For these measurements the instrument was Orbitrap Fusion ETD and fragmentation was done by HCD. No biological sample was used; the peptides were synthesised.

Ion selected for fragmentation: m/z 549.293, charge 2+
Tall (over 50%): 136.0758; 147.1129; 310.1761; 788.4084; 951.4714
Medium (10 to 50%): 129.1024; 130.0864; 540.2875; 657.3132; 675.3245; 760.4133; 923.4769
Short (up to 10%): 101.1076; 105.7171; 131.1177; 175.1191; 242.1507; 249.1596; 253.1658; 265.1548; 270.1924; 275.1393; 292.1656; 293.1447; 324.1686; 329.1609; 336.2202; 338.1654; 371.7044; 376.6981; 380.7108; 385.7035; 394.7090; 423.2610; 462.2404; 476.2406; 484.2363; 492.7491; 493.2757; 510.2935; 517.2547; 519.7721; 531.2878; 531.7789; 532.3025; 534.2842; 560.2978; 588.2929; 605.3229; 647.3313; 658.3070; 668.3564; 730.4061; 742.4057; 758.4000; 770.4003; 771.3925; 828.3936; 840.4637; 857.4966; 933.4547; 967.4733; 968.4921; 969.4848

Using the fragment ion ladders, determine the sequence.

A precursor at m/z 549.293 with charge 2+ means a neutral mass of 1096.571 Da.

y series, reading in from the C-terminus, initial value water plus a proton (19.018):
y1 147.1129: +128.0951 = K
y2 310.1761: +163.0632 = Y
y3 423.2610: +113.0849 = L/I
y4 510.2935: +87.0325 = S
y6 668.3564: +158.0629 = possibly A + S, or G + T (order not shown)
y7 828.3936: +160.0372 = C(+57.02)
From the end of the y ladder to the whole peptide (MH+): 269.19 = possibly L/I + R (order not shown)

Start at 1.007 (a proton) and follow the b series from the N-terminus:
b2 270.1924: +269.1851 = possibly L/I + R (order not shown)
b4 517.2547: +247.0623 = possibly C(+57.02) + S (order not shown)
b5 588.2929: +71.0382 = A
b6 675.3245: +87.0316 = S
b7 788.4084: +113.0839 = L/I
b8 951.4714: +163.0630 = Y
Beyond the last b ion, up to the whole peptide (MH+, less water): 128.10 = K

Across the two ladders, b 517.2547 to the complement of y 668.3564: 87.03 = S

The steps fix [gap 269.1851]C[Carbamidomethyl]SASLYK, where a mass stands for residues that they leave open. L stands for leucine or isoleucine, which have the same mass.

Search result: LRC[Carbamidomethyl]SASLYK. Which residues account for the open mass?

LR weighs 269.185, for the gap of 269.1851.
Its calculated mass is 1096.570 Da, and the precursor gives 1096.571.

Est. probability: 99%
Matched peaks: 788.4084: b(7), 136.0758: Imm-Y, 147.1129: y(1), 310.1761: y(2), 951.4714: b(8), 129.1024: y(1)-18, 760.4133: a(7), 675.3245: b(6), 130.0864: y(1)-17, 923.4769: a(8), 540.2875: precursor-18^2, 657.3132: b(6)-18, 292.1656: y(2)-18, 828.3936: y(7), 253.1658: b(2)-17, 588.2929: b(5), 394.7090: b(7)^2, 423.2610: y(3), 385.7035: b(7)-18^2, 338.1654: b(6)^2, 770.4003: b(7)-18, 270.1924: b(2), 510.2935: y(4), 658.3070: b(6)-18 iso1, 647.3313: a(6), 329.1609: b(6)-18^2, 517.2547: b(4), 484.2363: y(8)-17^2, 560.2978: a(5), 771.3925: b(7)-18 iso1, 668.3564: y(6), 101.1076: Imm-K, 967.4733: y(8)-17, 476.2406: b(8)^2, 933.4547: b(8)-18, 492.7491: y(8)^2